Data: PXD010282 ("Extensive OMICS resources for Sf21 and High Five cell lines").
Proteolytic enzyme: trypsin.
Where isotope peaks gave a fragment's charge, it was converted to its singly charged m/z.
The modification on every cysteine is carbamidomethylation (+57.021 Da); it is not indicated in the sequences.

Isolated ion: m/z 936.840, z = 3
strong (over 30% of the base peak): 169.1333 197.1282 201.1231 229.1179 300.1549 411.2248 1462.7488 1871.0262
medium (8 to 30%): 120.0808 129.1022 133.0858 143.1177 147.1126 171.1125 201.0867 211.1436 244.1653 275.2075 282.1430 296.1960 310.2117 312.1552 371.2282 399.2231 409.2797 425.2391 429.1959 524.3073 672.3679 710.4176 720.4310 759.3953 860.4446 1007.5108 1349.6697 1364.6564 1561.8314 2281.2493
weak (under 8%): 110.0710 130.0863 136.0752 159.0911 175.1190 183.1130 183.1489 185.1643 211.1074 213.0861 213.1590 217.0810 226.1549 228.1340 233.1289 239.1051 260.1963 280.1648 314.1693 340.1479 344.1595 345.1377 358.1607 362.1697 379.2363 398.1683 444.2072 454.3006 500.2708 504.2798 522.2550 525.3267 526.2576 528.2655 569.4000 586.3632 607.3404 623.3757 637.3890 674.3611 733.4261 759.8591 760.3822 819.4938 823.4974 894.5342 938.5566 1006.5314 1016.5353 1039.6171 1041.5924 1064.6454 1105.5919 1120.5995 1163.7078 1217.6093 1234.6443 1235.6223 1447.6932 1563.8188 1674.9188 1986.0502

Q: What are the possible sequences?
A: VEAVEPVVDPVLVLDNIFTSPANDKK (99%)

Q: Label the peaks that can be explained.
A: 300.1549 is b3+ | 229.1179 is b2+ | 1871.0262 is y17+ | 411.2248 is internal-PVVD | 197.1282 is internal-PV | 201.1231 is a2+ | 169.1333 is internal-PV-CO | 1462.7488 is y13+ | 672.3679 is y6+ | 1007.5108 is y9+ | 143.1177 is internal-AV-CO | 310.2117 is internal-PVL | 171.1125 is internal-AV | 1561.8314 is y14+ | 860.4446 is y8+ | 120.0808 is imm(F) | 371.2282 is a4+ | 1349.6697 is y12+ | 129.1022 is y1-H2O+ | 429.1959 is internal-EAVE | 147.1126 is y1+ | 425.2391 is internal-VEPV | 312.1552 is internal-VDP | 201.0867 is internal-EA | 409.2797 is internal-PVLV | 759.3953 is y7+ | 399.2231 is b4+ | 2281.2493 is y21+ | 282.1430 is b3-H2O+ | 296.1960 is internal-PVV | 275.2075 is y2+ | 130.0863 is y1-NH3+ | 526.2576 is internal-PANDK | 1234.6443 is y11+ | 398.1683 is internal-PAND | 1674.9188 is y15+ | 607.3404 is internal-PVVDPV | 314.1693 is internal-VVD | 213.0861 is internal-DP | 185.1643 is internal-VL-CO | 1986.0502 is y18+ | 228.1340 is internal-NI | 637.3890 is internal-PVLVLD | 213.1590 is internal-VL | 528.2655 is b5+ | 1217.6093 is y11-NH3+ | 500.2708 is a5+ | 1120.5995 is y10+ | 211.1074 is b2-H2O+ | 504.2798 is y4+

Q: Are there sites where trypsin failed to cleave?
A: Missed after K25; count 1.

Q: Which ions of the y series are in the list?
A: y1, y2, y4, y6, y7, y8, y9, y10, y11, y12, y13, y14, y15, y17, y18 and y21.

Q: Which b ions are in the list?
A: b2, b3, b4 and b5.